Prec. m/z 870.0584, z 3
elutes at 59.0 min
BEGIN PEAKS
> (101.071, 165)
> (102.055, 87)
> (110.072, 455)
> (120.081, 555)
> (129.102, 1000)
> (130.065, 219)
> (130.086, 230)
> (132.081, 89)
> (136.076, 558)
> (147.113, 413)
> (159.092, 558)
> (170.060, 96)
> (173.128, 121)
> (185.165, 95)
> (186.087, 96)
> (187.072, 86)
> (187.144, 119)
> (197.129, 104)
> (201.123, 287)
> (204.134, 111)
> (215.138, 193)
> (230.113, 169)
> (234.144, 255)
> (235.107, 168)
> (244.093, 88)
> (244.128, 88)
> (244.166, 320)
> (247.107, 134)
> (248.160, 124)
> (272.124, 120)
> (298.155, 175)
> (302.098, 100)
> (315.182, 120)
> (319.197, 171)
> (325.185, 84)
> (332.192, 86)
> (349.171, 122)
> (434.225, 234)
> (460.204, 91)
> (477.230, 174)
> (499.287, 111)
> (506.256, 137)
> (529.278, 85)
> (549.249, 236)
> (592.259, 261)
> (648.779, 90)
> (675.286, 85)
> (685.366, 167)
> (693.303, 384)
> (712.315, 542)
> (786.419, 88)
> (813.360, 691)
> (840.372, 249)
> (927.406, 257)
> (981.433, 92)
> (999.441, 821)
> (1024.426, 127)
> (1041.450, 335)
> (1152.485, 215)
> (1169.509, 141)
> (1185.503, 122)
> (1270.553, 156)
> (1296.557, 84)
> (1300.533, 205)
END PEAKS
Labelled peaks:
ion	m/z
y1	147.113
y2	248.160
y3	319.197
y4	434.225
y5	549.249
y6	712.315
y7	813.360
y8	999.441
y10	1185.503
y11	1300.533
y1-H2O	129.102
y1-NH3	130.086
y8-H2O	981.433
GVD internal	272.124
DGE internal	302.098
immonium Q	101.071
immonium E	102.055
immonium F	120.081
immonium Y	136.076
immonium W	159.092
Proposed peptide: VFK(lac)QYANDNGVDGEWTYDDATK
Match confidence: toss-up
Precursor neutral mass: 2607.153 Da

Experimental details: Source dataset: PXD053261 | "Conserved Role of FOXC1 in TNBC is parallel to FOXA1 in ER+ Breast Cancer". Sample species: Homo sapiens. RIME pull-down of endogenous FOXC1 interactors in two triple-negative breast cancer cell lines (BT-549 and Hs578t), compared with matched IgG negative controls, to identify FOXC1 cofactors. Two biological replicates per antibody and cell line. Sample conditions: strain: Hs578t; material: cells (chromatin lysate); health: triple-negative breast cancer; medium: DMEM/F-12 with 10% FBS; treatment: anti-FOXC1 pull-down; extract: RIME immunoprecipitation, on-bead tryptic digest. Enzyme: trypsin. MS instrument: Q Exactive HF | fragmentation: HCD.